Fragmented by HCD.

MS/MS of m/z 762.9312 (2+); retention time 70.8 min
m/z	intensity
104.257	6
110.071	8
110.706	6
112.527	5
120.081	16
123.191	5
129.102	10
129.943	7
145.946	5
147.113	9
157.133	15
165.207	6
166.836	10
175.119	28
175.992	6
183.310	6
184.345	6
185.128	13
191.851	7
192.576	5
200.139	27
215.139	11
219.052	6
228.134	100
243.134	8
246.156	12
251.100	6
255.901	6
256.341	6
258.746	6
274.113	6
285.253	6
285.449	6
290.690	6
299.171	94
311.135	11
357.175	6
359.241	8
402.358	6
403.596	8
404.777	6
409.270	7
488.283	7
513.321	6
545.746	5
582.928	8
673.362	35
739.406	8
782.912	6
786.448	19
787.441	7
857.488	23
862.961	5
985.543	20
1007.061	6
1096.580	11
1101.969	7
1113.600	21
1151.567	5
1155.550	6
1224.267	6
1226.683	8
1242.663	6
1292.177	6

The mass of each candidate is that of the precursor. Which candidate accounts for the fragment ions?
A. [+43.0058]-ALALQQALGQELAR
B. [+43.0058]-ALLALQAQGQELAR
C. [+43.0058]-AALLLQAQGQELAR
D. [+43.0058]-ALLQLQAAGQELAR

Answer: A
Ion types: b and y; matched: 13 for A, 7 for B, 8 for C and 6 for D.

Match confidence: 99%
Ions assigned: int(LA-CO) = 157.133; y1 = 175.119; int(LA) = 185.128; a2 = 200.139; int(EL-CO) = 215.139; b2 = 228.134; int(EL) = 243.134; y2 = 246.156; b3 = 299.171; y3 = 359.241; y4 = 488.283; y6 = 673.362; b7 = 739.406; y7 = 786.448; y8 = 857.488; y9 = 985.543; y10-NH3 = 1096.580; y10 = 1113.600; y11 = 1226.683